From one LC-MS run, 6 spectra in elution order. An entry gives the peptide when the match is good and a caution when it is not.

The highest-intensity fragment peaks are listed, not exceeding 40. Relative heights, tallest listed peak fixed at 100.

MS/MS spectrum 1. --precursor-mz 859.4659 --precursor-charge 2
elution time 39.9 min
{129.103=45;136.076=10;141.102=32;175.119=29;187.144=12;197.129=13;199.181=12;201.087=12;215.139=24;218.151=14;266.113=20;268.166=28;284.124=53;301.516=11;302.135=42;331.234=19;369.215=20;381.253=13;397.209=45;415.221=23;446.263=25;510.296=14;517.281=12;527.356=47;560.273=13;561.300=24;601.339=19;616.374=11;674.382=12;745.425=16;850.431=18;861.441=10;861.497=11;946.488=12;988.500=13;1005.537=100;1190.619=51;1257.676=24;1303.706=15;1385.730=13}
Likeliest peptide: EATLLGQPYALDNK(cam)K
Chance of being right: 60%
Lower-ranked matches: EATLLGQPYALD(cam)NKK [10%]
The doubt is over which residue is modified.
Ion assignments for the first candidate:
m/z 129.103: y1-H2O
m/z 136.076: immonium Y
m/z 187.144: internal TL-CO
m/z 197.129: internal TL-H2O
m/z 201.087: b2
m/z 215.139: internal TL
m/z 284.124: b3-H2O
m/z 302.135: b3
m/z 397.209: b4-H2O
m/z 415.221: b4
m/z 510.296: b5-H2O
m/z 560.273: internal PYALD
m/z 561.300: y4
m/z 674.382: y5
m/z 745.425: y6
m/z 1005.537: y8
m/z 1190.619: y10
m/z 1303.706: y11

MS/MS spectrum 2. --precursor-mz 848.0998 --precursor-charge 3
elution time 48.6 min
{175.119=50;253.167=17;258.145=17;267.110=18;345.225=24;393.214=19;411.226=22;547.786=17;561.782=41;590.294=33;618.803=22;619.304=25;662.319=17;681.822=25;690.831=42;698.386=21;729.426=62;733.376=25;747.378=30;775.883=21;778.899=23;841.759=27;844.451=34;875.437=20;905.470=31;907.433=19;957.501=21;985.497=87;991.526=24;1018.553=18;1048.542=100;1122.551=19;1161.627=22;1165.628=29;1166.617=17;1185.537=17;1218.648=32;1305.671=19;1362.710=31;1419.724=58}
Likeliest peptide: IRELGEASEHGGSGLGFDAALEAVR picked at isotope +1
Chance of being right: 99%
Lower-ranked matches: none
Ion assignments:
m/z 175.119: y1
m/z 253.167: b2-NH3
m/z 258.145: internal SGL
m/z 267.110: internal EH
m/z 345.225: y3
m/z 561.782: b10²⁺
m/z 590.294: b11²⁺
m/z 618.803: b12²⁺
m/z 619.304: b12²⁺ iso1
m/z 662.319: b13²⁺
m/z 681.822: b14-H2O²⁺
m/z 690.831: b14²⁺
m/z 698.386: b6
m/z 729.426: y7
m/z 747.378: b15²⁺
m/z 775.883: b16²⁺
m/z 778.899: y16²⁺
m/z 841.759: prec-H2O³⁺
m/z 844.451: y8
m/z 957.501: a9
m/z 985.497: b9
m/z 991.526: y9
m/z 1048.542: y10
m/z 1122.551: b10
m/z 1161.627: y11
m/z 1218.648: y12
m/z 1305.671: y13
m/z 1362.710: y14
m/z 1419.724: y15

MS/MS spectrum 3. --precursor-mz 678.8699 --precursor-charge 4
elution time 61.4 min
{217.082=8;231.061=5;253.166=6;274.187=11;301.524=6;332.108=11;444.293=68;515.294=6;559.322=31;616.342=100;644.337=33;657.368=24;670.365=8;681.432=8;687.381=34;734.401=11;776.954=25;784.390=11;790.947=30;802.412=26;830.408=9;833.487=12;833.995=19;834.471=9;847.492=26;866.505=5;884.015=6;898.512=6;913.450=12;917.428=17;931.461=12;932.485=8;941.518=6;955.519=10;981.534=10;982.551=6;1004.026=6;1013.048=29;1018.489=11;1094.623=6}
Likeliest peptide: SRTGLEWTILRPGILTDDAGN(deam)GLVR picked at isotope +1
Chance of being right: 90%
Lower-ranked matches: none
Ion assignments:
m/z 217.082: internal TD
m/z 231.061: internal DD
m/z 274.187: y2
m/z 332.108: internal TDD
m/z 444.293: y4
m/z 515.294: b5
m/z 559.322: y5
m/z 616.342: y6
m/z 644.337: b6
m/z 657.368: b11²⁺
m/z 687.381: y7
m/z 734.401: b13²⁺
m/z 784.390: y8-H2O
m/z 790.947: b14²⁺
m/z 802.412: y8
m/z 830.408: b7
m/z 834.471: y16²⁺
m/z 847.492: b15²⁺
m/z 913.450: b8-H2O
m/z 917.428: y9
m/z 931.461: b8
m/z 941.518: y18²⁺
m/z 955.519: b17²⁺
m/z 1004.026: b18-H2O²⁺
m/z 1013.048: b18²⁺
m/z 1018.489: y10

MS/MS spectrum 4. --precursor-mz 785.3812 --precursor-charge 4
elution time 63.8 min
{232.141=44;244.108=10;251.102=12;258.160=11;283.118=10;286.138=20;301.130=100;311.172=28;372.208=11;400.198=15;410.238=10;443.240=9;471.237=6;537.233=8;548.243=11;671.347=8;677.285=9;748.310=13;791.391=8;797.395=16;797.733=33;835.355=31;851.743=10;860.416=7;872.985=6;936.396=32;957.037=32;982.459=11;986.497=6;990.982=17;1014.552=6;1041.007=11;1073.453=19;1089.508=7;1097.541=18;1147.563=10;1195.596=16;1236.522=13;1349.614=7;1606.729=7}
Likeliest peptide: GGWVADYPVNVNFIKELYHTSAESNN(deam)GR
Chance of being right: 98%
Lower-ranked matches: none
Ion assignments:
m/z 232.141: y2
m/z 244.108: internal GW
m/z 283.118: b3-H2O
m/z 286.138: internal VAD
m/z 301.130: b3
m/z 311.172: internal PVN
m/z 400.198: b4
m/z 410.238: internal PVNV
m/z 443.240: a5
m/z 471.237: b5
m/z 537.233: y10²⁺
m/z 548.243: y5
m/z 671.347: internal PVNVNF
m/z 677.285: y6
m/z 748.310: y7
m/z 797.395: y21³⁺
m/z 797.733: b21³⁺
m/z 835.355: y8
m/z 851.743: y22³⁺
m/z 860.416: y15²⁺
m/z 936.396: y9
m/z 982.459: y17-NH3²⁺
m/z 990.982: y17²⁺
m/z 1073.453: y10
m/z 1097.541: y19²⁺
m/z 1195.596: y21²⁺
m/z 1236.522: y11
m/z 1349.614: y12
m/z 1606.729: y14

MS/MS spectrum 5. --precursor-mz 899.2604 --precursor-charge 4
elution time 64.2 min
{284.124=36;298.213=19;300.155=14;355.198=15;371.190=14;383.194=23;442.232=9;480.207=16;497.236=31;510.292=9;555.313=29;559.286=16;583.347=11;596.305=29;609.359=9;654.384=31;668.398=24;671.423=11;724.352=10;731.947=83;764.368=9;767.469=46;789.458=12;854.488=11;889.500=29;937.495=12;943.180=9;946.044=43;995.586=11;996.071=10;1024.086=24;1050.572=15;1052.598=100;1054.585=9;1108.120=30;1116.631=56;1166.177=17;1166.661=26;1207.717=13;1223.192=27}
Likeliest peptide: LALAGELVPDAVNVQGGVIAEDVRPGLPLAEK(cam)LGR
Chance of being right: 30%
Lower-ranked matches: LALAGELVPDAVNVQGGVIAEDVRPGLPLAE(cam)KLGR [5%]
The doubt is over which residue is modified.
Ion assignments for the first candidate:
m/z 284.124: internal PDA
m/z 298.213: b3
m/z 300.155: internal GEL
m/z 383.194: internal VPDA
m/z 497.236: internal PDAVN
m/z 555.313: b6
m/z 596.305: internal PDAVNV
m/z 668.398: b7
m/z 731.947: y13²⁺
m/z 767.469: b8
m/z 789.458: y14²⁺
m/z 889.500: y16²⁺
m/z 943.180: y27³⁺
m/z 946.044: y17²⁺
m/z 995.586: y18²⁺
m/z 1024.086: y19²⁺
m/z 1050.572: b11
m/z 1052.598: y20²⁺
m/z 1108.120: y21-NH3²⁺
m/z 1116.631: y21²⁺
m/z 1207.717: y11
m/z 1223.192: y23²⁺

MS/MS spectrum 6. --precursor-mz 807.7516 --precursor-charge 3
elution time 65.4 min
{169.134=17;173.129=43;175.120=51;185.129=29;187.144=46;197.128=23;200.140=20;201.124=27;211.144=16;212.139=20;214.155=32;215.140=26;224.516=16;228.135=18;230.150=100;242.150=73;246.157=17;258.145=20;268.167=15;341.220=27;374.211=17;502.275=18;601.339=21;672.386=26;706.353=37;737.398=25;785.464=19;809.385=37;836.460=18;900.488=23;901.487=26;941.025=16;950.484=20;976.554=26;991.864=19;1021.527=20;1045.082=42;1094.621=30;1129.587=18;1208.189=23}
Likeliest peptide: TLTDPTPLYFAAGTADLAVQQAR picked at isotope +1
Chance of being right: 75%
Lower-ranked matches: none
Ion assignments:
m/z 175.120: y1
m/z 187.144: a2
m/z 197.128: b2-H2O
m/z 215.140: b2
m/z 246.157: y2
m/z 374.211: y3
m/z 502.275: y4
m/z 601.339: y5
m/z 672.386: y6
m/z 785.464: y7
m/z 900.488: y8
m/z 901.487: y8 iso1
m/z 1129.587: y11

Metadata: The biological source of the sample is Streptomyces peucetius subsp. caesius. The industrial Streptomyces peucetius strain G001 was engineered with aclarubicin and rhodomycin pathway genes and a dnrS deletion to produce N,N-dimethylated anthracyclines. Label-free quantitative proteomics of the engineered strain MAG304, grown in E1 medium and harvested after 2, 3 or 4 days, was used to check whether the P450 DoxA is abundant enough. The proteins had been digested by trypsin. Instrument: Q Exactive HF; fragmentation: HCD.